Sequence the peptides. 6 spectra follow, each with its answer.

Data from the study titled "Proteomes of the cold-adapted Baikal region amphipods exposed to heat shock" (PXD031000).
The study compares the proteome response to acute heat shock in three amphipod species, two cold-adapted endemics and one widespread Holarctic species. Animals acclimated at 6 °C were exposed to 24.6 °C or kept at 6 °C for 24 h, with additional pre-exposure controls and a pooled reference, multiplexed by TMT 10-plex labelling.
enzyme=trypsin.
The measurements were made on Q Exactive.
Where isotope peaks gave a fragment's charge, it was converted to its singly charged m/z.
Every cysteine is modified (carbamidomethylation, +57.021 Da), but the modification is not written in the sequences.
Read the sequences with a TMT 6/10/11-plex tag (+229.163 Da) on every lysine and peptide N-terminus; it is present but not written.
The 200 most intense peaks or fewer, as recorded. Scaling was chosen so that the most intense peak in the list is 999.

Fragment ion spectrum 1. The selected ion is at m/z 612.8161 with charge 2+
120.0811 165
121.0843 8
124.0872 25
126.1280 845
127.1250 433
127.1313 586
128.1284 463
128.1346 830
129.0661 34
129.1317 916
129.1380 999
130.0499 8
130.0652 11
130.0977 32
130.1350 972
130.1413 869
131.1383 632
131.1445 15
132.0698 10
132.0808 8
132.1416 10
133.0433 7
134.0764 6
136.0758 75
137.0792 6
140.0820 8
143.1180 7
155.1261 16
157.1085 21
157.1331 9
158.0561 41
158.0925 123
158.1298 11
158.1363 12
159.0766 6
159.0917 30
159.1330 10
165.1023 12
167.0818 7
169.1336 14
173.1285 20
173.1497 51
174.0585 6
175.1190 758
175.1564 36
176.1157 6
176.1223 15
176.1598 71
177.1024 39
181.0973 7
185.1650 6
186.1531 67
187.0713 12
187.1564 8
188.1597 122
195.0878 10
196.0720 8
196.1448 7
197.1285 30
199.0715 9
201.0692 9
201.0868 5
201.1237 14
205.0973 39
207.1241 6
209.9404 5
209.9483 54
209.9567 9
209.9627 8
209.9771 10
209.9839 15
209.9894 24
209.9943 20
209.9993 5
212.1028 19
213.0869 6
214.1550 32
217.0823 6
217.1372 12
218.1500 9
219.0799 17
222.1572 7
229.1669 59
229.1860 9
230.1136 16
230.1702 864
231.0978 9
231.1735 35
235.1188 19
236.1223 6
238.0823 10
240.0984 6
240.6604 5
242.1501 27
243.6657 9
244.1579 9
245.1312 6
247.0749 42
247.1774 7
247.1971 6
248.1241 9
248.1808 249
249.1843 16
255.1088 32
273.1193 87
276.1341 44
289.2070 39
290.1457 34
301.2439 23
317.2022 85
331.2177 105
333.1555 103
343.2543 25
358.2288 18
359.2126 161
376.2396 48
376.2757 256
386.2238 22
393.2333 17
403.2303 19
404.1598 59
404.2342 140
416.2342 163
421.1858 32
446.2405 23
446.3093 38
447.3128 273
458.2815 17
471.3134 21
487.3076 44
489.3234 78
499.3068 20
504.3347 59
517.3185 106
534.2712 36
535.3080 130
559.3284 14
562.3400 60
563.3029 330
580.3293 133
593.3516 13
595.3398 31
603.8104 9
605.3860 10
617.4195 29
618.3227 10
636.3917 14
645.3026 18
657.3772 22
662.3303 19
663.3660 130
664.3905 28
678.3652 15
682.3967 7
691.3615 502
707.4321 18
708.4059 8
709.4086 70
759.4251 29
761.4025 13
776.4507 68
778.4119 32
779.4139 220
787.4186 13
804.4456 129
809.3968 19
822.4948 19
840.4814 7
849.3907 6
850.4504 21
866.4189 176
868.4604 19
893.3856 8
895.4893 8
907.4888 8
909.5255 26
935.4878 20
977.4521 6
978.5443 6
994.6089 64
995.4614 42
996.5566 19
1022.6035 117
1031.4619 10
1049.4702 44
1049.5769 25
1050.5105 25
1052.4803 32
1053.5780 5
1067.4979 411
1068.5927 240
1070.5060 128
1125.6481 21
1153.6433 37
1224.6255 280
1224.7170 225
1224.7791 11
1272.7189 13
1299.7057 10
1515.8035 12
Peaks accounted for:
120.0811	Imm-F
121.0843	Imm-F iso1
126.1280	tag reporter
127.1250	tag reporter
127.1313	tag reporter
128.1284	tag reporter
128.1346	tag reporter
129.1317	tag reporter
129.1380	tag reporter
130.1350	tag reporter
130.1413	tag reporter
131.1383	tag reporter
131.1445	tag reporter
157.1085	y1-H2O+
158.0925	y1-NH3+
175.1190	y1+
176.1223	y1+ iso1
230.1702	whole tag
231.1735	whole tag iso1
273.1193	y2-NH3+
290.1457	y2+
331.2177	a1+
333.1555	internal GFQ
359.2126	b1+
404.1598	y3-NH3+
416.2342	b2+
421.1858	y3+
446.2405	internal GFQI
534.2712	y4+
535.3080	a3+
563.3029	b3+
603.8104	parent-H2O++
645.3026	y5-NH3+
662.3303	y5+
663.3660	a4+
691.3615	b4+
776.4507	a5+
787.4186	b5-NH3+
804.4456	b5+
809.3968	y6+
849.3907	y7-NH3+
866.4189	y7+
907.4888	a6+
935.4878	b6+
1050.5105	b7+
1224.6255	parent+
Possible identities:
1. EGFQIMDR (confidence 99%)

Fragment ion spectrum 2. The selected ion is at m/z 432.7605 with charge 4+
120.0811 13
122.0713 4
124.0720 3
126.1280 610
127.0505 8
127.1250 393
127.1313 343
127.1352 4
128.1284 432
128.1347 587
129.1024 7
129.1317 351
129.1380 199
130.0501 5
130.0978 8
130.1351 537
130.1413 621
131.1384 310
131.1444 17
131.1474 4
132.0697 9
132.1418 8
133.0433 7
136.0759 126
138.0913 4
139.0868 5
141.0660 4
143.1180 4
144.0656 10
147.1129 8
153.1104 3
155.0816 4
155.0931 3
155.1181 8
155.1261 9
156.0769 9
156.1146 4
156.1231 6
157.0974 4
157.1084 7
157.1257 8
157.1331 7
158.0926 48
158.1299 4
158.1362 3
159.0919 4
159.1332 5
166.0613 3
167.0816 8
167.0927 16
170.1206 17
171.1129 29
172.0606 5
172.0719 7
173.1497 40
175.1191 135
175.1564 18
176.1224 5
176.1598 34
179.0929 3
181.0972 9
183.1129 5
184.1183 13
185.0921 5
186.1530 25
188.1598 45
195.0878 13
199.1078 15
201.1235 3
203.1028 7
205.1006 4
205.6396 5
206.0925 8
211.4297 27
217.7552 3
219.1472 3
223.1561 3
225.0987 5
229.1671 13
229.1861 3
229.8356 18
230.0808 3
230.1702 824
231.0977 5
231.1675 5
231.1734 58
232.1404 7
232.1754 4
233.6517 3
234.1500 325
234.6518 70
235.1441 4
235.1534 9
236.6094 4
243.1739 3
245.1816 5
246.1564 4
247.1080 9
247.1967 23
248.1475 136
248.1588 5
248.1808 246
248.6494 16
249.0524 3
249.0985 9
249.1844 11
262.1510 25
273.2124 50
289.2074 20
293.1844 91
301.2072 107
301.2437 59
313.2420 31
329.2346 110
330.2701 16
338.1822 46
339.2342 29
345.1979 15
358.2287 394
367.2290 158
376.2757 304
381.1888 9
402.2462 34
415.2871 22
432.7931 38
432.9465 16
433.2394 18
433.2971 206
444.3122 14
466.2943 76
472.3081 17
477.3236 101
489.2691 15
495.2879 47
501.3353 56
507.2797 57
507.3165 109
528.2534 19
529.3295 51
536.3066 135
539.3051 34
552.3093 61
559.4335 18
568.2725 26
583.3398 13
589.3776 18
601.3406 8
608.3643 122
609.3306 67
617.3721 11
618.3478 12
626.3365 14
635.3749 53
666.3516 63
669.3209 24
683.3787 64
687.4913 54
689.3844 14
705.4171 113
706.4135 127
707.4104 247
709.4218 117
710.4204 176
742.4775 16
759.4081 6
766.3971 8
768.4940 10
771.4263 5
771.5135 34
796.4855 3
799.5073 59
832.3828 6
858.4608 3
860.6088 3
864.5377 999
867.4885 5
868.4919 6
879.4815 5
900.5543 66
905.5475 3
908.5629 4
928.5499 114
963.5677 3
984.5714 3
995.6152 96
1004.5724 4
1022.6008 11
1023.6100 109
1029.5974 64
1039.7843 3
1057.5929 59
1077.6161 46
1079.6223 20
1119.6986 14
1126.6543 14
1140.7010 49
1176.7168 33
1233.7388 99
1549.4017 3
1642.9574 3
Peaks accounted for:
126.1280	tag reporter
127.1250	tag reporter
127.1313	tag reporter
127.1352	tag reporter
128.1284	tag reporter
128.1347	tag reporter
129.1317	tag reporter
129.1380	tag reporter
130.1351	tag reporter
130.1413	tag reporter
131.1384	tag reporter
131.1444	tag reporter
131.1474	tag reporter
172.0719	internal GGG
230.1702	whole tag
231.1734	whole tag iso1
232.1754	whole tag iso2
248.1475	b3++
248.6494	b3++ iso1
273.2124	a1+
301.2072	b1+
358.2287	b2+
376.2757	y1+
472.3081	internal GGK
495.2879	b3+
507.3165	y2+
529.3295	internal GGGK
552.3093	b4+
608.3643	y3+
609.3306	b5+
617.3721	y8++
666.3516	b6+
705.4171	y4+
995.6152	a7+
1023.6100	b7+
1119.6986	y6+
1176.7168	y7+
1233.7388	y8+
Possible identities:
1. AGHGGGKPTMK (confidence 99%)

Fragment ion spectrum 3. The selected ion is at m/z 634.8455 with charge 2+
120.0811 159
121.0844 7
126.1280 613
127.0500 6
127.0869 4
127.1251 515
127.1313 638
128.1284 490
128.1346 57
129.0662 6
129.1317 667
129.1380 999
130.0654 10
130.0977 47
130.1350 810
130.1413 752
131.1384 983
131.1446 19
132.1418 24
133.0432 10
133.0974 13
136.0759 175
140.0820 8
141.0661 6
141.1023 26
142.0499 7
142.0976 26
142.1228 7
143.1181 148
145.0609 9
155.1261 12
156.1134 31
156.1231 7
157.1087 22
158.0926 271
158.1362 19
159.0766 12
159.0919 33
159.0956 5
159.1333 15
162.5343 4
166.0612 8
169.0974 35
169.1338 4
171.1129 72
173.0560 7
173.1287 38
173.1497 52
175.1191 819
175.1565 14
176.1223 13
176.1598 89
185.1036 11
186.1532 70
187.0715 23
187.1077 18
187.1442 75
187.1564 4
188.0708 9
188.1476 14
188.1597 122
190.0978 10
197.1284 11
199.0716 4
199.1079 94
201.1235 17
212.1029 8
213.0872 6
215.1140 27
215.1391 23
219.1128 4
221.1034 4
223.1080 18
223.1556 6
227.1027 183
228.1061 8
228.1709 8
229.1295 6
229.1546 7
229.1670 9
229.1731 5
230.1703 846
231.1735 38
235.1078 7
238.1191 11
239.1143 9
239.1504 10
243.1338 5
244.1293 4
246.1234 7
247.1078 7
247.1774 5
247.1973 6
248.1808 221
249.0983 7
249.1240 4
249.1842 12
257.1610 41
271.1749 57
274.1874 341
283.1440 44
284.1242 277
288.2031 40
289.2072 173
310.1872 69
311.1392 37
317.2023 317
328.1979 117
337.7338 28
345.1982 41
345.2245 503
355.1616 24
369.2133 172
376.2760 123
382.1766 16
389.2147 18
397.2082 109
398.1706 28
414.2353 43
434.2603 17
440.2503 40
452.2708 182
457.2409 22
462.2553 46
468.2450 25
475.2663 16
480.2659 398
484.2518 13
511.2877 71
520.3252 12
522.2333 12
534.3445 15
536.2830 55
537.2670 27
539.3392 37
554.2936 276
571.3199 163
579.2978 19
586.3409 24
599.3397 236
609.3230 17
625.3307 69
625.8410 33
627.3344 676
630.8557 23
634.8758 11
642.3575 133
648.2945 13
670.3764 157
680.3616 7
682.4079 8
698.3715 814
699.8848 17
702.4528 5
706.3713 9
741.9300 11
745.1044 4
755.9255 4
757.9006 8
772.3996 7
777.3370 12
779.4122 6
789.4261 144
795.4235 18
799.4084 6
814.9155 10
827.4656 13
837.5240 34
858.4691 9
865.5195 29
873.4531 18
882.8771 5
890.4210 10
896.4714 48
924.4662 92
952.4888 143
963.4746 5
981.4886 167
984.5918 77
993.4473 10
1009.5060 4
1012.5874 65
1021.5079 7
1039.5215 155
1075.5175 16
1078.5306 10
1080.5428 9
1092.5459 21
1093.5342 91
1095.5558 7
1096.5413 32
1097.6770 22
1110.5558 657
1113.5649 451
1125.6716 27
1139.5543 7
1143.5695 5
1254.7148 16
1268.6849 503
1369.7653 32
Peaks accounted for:
120.0811	Imm-F
121.0844	Imm-F iso1
126.1280	tag reporter
127.1251	tag reporter
127.1313	tag reporter
128.1284	tag reporter
128.1346	tag reporter
129.1317	tag reporter
129.1380	tag reporter
130.1350	tag reporter
130.1413	tag reporter
131.1384	tag reporter
131.1446	tag reporter
132.1418	tag reporter iso1
136.0759	Imm-Y
141.1023	internal AP-CO
143.1181	internal GI-CO
157.1087	y1-H2O+
158.0926	y1-NH3+
159.0766	internal EG-CO
169.0974	internal AP
171.1129	internal GI
175.1191	y1+
176.1223	y1+ iso1
187.0715	internal EG
199.1079	internal PE-CO
219.1128	internal FA
227.1027	internal PE
228.1061	internal PE iso1
230.1703	whole tag
231.1735	whole tag iso1
271.1749	y2-NH3+
283.1440	internal YF-CO
284.1242	internal PEG
288.2031	y2+
289.2072	a1+
311.1392	internal YF
317.2023	b1+
328.1979	y3-NH3+
345.2245	y3+
355.1616	internal APEG
382.1766	internal YFA
397.2082	internal PEGI
452.2708	a2+
457.2409	y4-NH3+
462.2553	b2-H2O+
480.2659	b2+
554.2936	y5-NH3+
571.3199	y5+
599.3397	a3+
609.3230	b3-H2O+
625.3307	y6-NH3+
625.8410	parent-H2O++
627.3344	b3+
642.3575	y6+
670.3764	a4+
680.3616	b4-H2O+
698.3715	b4+
772.3996	y7-NH3+
789.4261	y7+
795.4235	b5+
896.4714	a6+
924.4662	b6+
952.4888	y8+
963.4746	b7-H2O+
981.4886	b7+
1268.6849	parent+
Possible identities:
1. SYFAPEGIR (confidence 99%)

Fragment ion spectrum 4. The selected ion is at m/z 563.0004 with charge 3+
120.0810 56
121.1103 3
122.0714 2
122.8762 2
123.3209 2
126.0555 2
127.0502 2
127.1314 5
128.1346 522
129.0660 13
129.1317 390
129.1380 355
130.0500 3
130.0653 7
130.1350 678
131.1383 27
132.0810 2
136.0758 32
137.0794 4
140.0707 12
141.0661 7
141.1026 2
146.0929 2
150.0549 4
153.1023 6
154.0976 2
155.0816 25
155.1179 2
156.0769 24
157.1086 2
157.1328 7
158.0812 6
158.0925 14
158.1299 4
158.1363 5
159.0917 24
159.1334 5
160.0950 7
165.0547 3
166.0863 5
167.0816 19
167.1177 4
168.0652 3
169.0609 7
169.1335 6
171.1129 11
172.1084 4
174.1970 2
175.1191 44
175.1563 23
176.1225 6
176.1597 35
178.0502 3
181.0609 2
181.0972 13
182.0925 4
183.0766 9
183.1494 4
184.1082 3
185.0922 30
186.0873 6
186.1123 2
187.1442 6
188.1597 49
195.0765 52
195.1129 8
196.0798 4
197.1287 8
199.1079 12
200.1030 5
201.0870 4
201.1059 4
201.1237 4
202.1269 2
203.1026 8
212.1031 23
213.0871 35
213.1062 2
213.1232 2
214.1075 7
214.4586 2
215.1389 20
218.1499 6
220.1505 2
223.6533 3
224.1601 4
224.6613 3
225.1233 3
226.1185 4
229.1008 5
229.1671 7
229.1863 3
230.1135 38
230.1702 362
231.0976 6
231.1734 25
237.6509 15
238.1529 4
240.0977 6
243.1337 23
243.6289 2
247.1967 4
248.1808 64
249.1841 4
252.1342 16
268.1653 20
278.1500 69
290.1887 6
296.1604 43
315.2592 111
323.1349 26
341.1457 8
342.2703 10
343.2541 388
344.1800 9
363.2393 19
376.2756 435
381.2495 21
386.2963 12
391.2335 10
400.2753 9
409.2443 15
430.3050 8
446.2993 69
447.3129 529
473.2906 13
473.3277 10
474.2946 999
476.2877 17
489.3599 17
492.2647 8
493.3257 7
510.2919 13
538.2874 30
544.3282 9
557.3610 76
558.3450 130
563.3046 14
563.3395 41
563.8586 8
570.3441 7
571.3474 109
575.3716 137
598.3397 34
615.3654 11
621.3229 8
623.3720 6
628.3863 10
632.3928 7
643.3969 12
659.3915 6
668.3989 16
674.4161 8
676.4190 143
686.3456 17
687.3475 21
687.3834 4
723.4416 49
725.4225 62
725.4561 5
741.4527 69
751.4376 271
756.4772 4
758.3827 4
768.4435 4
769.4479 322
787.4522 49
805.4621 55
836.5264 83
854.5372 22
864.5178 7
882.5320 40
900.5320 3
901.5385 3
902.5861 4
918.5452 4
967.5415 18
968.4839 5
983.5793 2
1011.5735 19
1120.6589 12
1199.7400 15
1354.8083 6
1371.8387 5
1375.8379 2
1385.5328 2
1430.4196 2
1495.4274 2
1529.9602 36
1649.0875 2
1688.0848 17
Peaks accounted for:
127.1314	tag reporter
128.1346	tag reporter
129.1317	tag reporter
129.1380	tag reporter
130.1350	tag reporter
131.1383	tag reporter
167.1177	internal PP-CO
171.1129	internal PT-CO
172.1084	internal QA-CO
181.0972	internal PT-H2O
187.1442	internal TI-CO
195.1129	internal PP
197.1287	internal TI-H2O
199.1079	internal PT
200.1030	internal QA
201.1059	internal MP-CO
203.1026	internal ET-CO
212.1031	internal TQ-H2O
213.0871	internal ET-H2O
213.1062	internal TQ-H2O iso1
215.1389	internal TI
224.1601	y2++
225.1233	internal IE-H2O
229.1008	internal MP
230.1135	internal TQ
230.1702	whole tag
231.0976	internal ET
231.1734	whole tag iso1
243.1337	internal IE
278.1500	internal PPT-H2O
296.1604	internal PPT
315.2592	a1+
343.2541	b1+
344.1800	internal TIE
376.2756	y1+
409.2443	internal PPTI
446.2993	a2+
447.3129	y2+
474.2946	b2+
538.2874	internal PPTIE
557.3610	y3-H2O+
558.3450	y3-NH3+
571.3474	b3+
575.3716	y3+
659.3915	y4-NH3+
668.3989	b4+
676.4190	y4+
741.4527	a5+
751.4376	b5-H2O+
769.4479	b5+
787.4522	y5-H2O+
805.4621	y5+
854.5372	a6+
864.5178	b6-H2O+
882.5320	b6+
900.5320	y6-H2O+
918.5452	y6+
983.5793	a7+
1011.5735	b7+
Possible identities:
1. LMPPTIETQAK (confidence 99%)

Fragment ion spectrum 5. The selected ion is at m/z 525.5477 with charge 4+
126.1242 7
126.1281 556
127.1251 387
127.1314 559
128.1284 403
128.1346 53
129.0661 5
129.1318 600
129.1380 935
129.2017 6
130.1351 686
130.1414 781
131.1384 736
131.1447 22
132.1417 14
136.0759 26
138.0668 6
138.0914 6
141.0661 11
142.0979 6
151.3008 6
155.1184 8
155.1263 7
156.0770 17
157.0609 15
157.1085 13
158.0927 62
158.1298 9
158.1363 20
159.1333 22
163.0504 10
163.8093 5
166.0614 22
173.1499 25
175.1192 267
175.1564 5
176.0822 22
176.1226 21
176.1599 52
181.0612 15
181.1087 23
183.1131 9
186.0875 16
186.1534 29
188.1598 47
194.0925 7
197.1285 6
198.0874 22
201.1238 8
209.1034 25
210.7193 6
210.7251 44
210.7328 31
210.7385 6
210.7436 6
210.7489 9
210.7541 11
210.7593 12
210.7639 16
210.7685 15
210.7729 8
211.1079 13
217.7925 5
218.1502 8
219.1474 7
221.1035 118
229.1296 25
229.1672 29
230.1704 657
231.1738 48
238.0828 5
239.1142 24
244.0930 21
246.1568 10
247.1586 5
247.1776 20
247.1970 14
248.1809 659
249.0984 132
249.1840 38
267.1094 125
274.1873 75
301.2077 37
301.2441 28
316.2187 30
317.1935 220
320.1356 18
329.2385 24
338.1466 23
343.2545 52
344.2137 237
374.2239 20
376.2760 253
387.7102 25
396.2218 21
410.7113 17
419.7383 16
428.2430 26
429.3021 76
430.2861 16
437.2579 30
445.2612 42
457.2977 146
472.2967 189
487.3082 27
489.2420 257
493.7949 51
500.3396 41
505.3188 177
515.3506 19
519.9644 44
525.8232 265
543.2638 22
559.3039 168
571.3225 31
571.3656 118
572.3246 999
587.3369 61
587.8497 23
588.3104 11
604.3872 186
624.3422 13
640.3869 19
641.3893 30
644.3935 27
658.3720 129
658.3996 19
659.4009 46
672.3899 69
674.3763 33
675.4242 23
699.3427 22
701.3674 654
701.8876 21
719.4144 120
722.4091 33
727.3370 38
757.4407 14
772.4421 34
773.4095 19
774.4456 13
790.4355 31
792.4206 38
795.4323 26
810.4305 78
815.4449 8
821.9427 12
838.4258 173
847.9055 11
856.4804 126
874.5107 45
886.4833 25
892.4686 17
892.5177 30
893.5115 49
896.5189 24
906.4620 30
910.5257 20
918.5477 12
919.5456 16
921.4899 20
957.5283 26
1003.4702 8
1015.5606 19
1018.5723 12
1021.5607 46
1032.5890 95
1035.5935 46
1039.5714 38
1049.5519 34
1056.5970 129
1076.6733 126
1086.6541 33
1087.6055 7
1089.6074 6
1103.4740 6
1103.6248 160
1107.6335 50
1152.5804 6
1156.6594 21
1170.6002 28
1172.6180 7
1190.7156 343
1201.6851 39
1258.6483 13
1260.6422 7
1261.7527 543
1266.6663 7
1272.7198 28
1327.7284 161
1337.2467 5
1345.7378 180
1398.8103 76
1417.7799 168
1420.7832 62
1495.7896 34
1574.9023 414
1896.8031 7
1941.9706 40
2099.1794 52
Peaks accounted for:
126.1242	tag reporter
126.1281	tag reporter
127.1251	tag reporter
127.1314	tag reporter
128.1284	tag reporter
128.1346	tag reporter
129.1318	tag reporter
129.1380	tag reporter
130.1351	tag reporter
130.1414	tag reporter
131.1384	tag reporter
131.1447	tag reporter
132.1417	tag reporter iso1
230.1704	whole tag
231.1738	whole tag iso1
316.2187	a1+
320.1356	internal EHA-H2O
338.1466	internal EHA
344.2137	b1+
376.2760	y1+
410.7113	b5-H2O++
429.3021	a2+
457.2977	b2+
487.3082	y2-H2O+
505.3188	y2+
572.3246	b3+
587.3369	internal NKD
604.3872	y3+
658.3720	internal ANKD
701.3674	b4+
719.4144	y4+
810.4305	a5+
821.9427	y10++
838.4258	b5+
1076.6733	y5+
1190.7156	y6+
1261.7527	y7+
1398.8103	y8+
1495.7896	b9+
2099.1794	parent+
Possible identities:
1. NIDEHANKDVEK (confidence 99%)

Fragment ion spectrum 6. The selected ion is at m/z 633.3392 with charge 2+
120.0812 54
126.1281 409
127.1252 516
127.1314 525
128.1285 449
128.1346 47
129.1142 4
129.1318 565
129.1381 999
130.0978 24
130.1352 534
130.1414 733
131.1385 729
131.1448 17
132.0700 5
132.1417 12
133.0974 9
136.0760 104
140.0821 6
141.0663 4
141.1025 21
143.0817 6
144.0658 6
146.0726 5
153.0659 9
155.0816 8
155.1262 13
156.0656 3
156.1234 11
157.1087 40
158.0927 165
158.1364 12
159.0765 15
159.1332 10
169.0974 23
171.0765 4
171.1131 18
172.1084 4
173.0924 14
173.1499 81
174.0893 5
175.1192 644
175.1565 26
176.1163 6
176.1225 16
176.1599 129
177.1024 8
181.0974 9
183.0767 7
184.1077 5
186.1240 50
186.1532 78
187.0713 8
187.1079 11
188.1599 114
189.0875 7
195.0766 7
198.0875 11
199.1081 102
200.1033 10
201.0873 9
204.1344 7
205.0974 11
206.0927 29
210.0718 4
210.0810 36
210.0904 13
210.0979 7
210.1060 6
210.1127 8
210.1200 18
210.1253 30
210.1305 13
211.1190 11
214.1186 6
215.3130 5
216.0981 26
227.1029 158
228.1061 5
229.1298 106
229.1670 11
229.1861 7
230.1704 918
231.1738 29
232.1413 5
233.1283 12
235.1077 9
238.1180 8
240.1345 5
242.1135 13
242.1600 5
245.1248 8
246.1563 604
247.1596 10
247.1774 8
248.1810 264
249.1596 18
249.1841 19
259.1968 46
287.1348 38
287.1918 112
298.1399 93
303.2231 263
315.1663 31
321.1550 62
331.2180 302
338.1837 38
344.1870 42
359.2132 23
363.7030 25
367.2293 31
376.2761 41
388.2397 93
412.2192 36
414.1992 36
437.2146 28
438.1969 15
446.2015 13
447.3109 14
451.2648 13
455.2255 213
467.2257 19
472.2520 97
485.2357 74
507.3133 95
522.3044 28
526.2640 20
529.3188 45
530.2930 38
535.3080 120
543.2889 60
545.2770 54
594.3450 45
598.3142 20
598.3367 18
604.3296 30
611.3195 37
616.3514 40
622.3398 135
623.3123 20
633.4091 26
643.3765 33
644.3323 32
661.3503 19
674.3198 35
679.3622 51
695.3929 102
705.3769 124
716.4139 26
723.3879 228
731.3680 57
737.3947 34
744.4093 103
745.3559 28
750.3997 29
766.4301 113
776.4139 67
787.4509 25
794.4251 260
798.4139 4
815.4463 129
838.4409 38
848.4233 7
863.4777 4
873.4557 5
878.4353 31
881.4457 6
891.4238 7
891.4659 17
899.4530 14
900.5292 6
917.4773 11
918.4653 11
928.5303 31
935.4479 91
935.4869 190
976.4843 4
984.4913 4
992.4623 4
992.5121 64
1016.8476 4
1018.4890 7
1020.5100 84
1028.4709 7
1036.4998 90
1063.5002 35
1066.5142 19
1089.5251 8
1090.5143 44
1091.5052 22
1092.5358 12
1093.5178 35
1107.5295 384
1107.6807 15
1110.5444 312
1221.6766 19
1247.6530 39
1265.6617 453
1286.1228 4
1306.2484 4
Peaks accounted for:
120.0812	Imm-F
126.1281	tag reporter
127.1252	tag reporter
127.1314	tag reporter
128.1285	tag reporter
128.1346	tag reporter
129.1142	Imm-R
129.1318	tag reporter
129.1381	tag reporter
130.1352	tag reporter
130.1414	tag reporter
131.1385	tag reporter
131.1448	tag reporter
132.1417	tag reporter iso1
141.1025	internal AP-CO
155.0816	internal TA-H2O
157.1087	y1-H2O+
158.0927	y1-NH3+
169.0974	internal AP
171.0765	internal ST-H2O
173.0924	internal TA
175.1192	y1+
176.1225	y1+ iso1
177.1024	internal GF-CO
183.0767	internal EA-H2O
189.0875	internal ST
199.1081	internal PE-CO
201.0873	internal EA
205.0974	internal GF
227.1029	internal PE
228.1061	internal PE iso1
229.1298	y2-NH3+
230.1704	whole tag
231.1738	whole tag iso1
235.1077	internal FS
246.1563	y2+
247.1596	y2+ iso1
298.1399	internal APE
303.2231	a1+
331.2180	b1+
388.2397	b2+
455.2255	y4-NH3+
472.2520	y4+
507.3133	a3+
526.2640	y5-NH3+
535.3080	b3+
543.2889	y5+
594.3450	a4+
604.3296	b4-H2O+
622.3398	b4+
644.3323	y6+
695.3929	a5+
705.3769	b5-H2O+
723.3879	b5+
731.3680	y7+
766.4301	a6+
776.4139	b6-H2O+
794.4251	b6+
878.4353	y8+
1265.6617	parent+
Possible identities:
1. TGFSTAPEAR (confidence 99%)